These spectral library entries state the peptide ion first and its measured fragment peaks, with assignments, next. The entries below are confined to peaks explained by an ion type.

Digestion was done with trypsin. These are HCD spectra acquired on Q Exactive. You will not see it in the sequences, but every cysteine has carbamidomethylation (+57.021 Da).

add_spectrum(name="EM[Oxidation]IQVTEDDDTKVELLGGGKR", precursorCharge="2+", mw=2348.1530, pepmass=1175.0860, peak_list=[(175.12, 341, "y1"), (200.14, 53, "int(QV-CO)"), (213.09, 134, "b2-CH4SO"), (228.13, 57, "int(QV)"), (242.15, 358, "int(IQ)"), (259.07, 390, "b2-H2O"), (277.09, 569, "b2"), (326.17, 82, "b3-CH4SO"), (341.22, 64, "int(IQV)"), (360.24, 50, "y3"), (372.16, 297, "b3-H2O"), (389.19, 152, "int(M[Oxidation]IQ)"), (390.17, 198, "b3"), (417.26, 124, "y4"), (454.23, 92, "b4-CH4SO"), (474.28, 497, "y5"), (500.22, 227, "b4-H2O"), (518.23, 193, "b4"), (553.30, 113, "b5-CH4SO"), (587.36, 291, "y6"), (599.29, 111, "b5-H2O"), (617.30, 147, "b5"), (700.45, 245, "y7"), (829.49, 380, "y8"), (866.94, 84, "y16^2"), (867.44, 119, "y16^2 M+1"), (916.48, 86, "y17^2"), (928.56, 288, "y9"), (971.50, 48, "y18-H2O^2"), (971.99, 118, "y18-NH3^2"), (980.50, 103, "y18^2"), (981.00, 148, "y18^2 M+1"), (1037.05, 155, "y19^2"), (1056.65, 135, "y10"), (1143.09, 943, "parent-CH4SO^2"), (1157.70, 464, "y11"), (1166.08, 274, "parent-H2O^2"), (1272.73, 268, "y12"), (1387.75, 308, "y13"), (1502.78, 386, "y14"), (1613.81, 79, "y15-H2O"), (1631.83, 334, "y15"), (1714.86, 95, "y16-H2O"), (1715.86, 122, "y16-NH3"), (1732.87, 999, "y16"), (1831.94, 409, "y17"), (1942.98, 92, "y18-NH3"), (1960.00, 110, "y18"), (2073.08, 49, "y19")])
How sure: confident, 99%

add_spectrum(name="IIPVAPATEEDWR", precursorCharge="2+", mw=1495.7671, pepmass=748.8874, peak_list=[(141.10, 70, "int(AP-CO)"), (169.10, 99, "int(AP)"), (169.13, 900, "int(PV-CO)"), (175.12, 64, "y1"), (197.13, 885, "int(PV)"), (199.18, 364, "a2"), (227.17, 147, "b2"), (240.13, 24, "int(APA)"), (268.16, 694, "int(PVA)"), (324.23, 25, "b3"), (361.20, 676, "y2"), (381.25, 94, "int(IPVA)"), (476.22, 25, "y3"), (493.22, 47, "y8-H2O^2"), (494.33, 23, "b5"), (502.23, 249, "y8^2"), (528.74, 27, "y9-H2O^2"), (537.75, 154, "y9^2"), (605.27, 59, "y4"), (635.81, 109, "y11^2"), (643.26, 80, "int(PATEED)"), (734.31, 47, "y5"), (835.36, 110, "y6"), (906.39, 117, "y7"), (1003.45, 999, "y8"), (1074.48, 477, "y9"), (1173.55, 81, "y10"), (1270.60, 337, "y11")])
How sure: confident, 99%